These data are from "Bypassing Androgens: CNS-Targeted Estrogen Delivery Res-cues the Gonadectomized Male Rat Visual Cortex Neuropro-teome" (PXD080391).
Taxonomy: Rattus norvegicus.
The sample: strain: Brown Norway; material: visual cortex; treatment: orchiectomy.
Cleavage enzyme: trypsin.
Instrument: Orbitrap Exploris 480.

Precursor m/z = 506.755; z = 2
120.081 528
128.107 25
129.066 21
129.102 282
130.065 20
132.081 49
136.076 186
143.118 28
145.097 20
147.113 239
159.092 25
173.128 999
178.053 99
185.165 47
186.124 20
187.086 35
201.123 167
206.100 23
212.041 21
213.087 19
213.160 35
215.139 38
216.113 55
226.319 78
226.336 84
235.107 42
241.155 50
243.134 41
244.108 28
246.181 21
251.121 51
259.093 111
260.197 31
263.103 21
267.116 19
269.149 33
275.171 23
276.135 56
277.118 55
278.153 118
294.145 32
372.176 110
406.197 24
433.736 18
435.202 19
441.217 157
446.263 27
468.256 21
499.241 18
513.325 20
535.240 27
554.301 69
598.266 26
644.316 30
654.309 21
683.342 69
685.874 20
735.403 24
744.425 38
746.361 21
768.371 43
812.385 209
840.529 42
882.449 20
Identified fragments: y1-18 (129.102); immonium Y (136.076); y1 (147.113); a2 (173.128); b2 (201.123); int(LE-28) (215.139); int(LE) (243.134); int(EE) (259.093); y2 (278.153); int(LEE) (372.176); int(EIY) (406.197); y3 (441.217); int(EEIY) (535.240); y4 (554.301); y5 (683.342); y6 (812.385)
Call: SLEEIYMK
Conf.: 0.99
Mods: none
Molecular formula: C45H73N9O15S
Monoisotopic mass: 1011.4947 Da
Explained intensity: 58%
Protein match: Protein IMPACT (Impact, Q5GFD9)
Residues: 88-95
Protein's organism: Rattus norvegicus
Precursor neutral mass: 1011.495 Da
Order taken from the database: S1-L2